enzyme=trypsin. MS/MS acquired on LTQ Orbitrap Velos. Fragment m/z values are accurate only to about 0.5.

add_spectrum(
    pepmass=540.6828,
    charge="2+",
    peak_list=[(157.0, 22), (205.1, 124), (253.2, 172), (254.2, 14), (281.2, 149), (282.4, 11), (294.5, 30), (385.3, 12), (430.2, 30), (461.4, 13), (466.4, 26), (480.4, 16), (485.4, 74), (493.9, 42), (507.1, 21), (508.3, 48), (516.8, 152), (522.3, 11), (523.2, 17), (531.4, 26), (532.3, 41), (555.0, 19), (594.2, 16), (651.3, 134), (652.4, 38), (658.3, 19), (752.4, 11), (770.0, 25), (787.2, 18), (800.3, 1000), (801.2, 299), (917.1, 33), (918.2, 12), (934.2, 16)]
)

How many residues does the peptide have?
It has 8 residues.

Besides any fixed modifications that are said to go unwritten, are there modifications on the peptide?
Yes, the following: methylthio (MMTS) blocking on C1 and methylthio (MMTS) blocking on C3.

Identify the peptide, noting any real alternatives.
C[+45.9877]MC[+45.9877]GNWFK (0.99)

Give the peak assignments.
{"651.3": "y5", "800.3": "y6", "466.4": "y7^2+", "281.2": "b2", "430.2": "b3", "787.2": "b6", "770.0": "b6-17", "917.1": "b7-17", "253.2": "a2", "652.4": "y5 13C", "801.2": "y6 13C", "918.2": "b7-17 13C"}

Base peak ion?
The annotation at m/z 800.3 is y6, which stands for the last 6 residues (CGNWFK), charge 1+.

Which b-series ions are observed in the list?
b2, b3 and b6.